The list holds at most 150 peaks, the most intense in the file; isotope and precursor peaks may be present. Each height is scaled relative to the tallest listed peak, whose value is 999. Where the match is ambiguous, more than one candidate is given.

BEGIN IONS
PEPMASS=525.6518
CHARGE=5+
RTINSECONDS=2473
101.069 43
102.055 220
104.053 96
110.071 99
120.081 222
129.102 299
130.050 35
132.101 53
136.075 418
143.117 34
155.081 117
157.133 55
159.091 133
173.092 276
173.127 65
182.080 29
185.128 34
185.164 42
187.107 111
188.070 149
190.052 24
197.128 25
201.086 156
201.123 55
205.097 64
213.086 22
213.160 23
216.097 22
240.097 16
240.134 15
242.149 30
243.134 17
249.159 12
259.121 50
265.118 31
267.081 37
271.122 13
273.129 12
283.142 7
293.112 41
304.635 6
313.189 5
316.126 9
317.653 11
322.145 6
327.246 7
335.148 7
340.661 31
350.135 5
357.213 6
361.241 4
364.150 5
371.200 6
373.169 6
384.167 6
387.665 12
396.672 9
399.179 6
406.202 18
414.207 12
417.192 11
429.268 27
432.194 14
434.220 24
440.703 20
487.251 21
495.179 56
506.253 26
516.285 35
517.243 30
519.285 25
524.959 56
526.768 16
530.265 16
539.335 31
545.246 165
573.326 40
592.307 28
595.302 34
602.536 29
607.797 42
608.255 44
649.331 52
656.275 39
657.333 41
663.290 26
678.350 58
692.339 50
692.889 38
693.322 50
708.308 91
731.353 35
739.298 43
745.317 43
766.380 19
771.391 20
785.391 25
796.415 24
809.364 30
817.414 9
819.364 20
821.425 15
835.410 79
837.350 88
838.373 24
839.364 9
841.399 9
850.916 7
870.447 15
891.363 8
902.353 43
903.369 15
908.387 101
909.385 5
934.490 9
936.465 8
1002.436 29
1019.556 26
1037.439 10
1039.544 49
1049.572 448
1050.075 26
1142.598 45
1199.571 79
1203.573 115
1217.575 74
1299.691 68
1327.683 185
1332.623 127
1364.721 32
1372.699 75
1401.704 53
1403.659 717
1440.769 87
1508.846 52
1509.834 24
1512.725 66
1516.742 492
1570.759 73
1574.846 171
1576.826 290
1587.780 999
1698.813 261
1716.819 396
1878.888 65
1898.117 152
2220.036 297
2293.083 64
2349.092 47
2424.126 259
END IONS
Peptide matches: {"AEMREQYEALAEKNRRDAEEW": "90%"}
Modifications: none
Chemical formula: C110H170N34O39S
Calculated monoisotopic mass: 2623.2085 Da
Precursor error: +5.4 ppm
From protein: Keratin, type I cytoskeletal 13 (Krt13, P08730)
Position in protein: 267-287
Organism: Mus musculus
Order not fixed by the main ion series: A1-E2, R4-Q6, N14-E20
Labelled peaks: y13 at 1587.780, y11 at 1403.659, y12 at 1516.742, imm. Y at 136.075, y14 at 1716.819, a2 at 173.092, y14-H2O at 1698.813, y19 at 2424.126, imm. E at 102.055, int MREQ at 545.246, b2 at 201.086, imm. W at 159.091, y10 at 1332.623, y9 at 1203.573, b7 at 908.387, imm. M at 104.053, y13-NH3 at 1570.759, y1 at 205.097, y18 at 2293.083, int AL-CO at 157.133, y11-H2O 2+ at 693.322, imm. Q at 101.069, int YE at 293.112, int AL at 185.128, int YE-CO at 265.118, b13 3+ at 517.243, y12 3+ at 506.253, y13-H2O 2+ at 785.391, int REQ at 414.207, int EMR at 417.192, b8 at 1037.439, y2-H2O at 316.126, b7-NH3 at 891.363, b6 2+ at 373.169, int EMR-H2O at 399.179, b7 iso1 at 909.385, int YEA at 364.150

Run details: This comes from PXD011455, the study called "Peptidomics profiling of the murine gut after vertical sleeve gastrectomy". Sampled organism(s): Mus musculus. The sample: extract: 80% acetonitrile supernatant, HLB solid phase extraction, reduced and alkylated peptides. There was no protease digestion in this experiment. The instrument in this experiment was Q Exactive.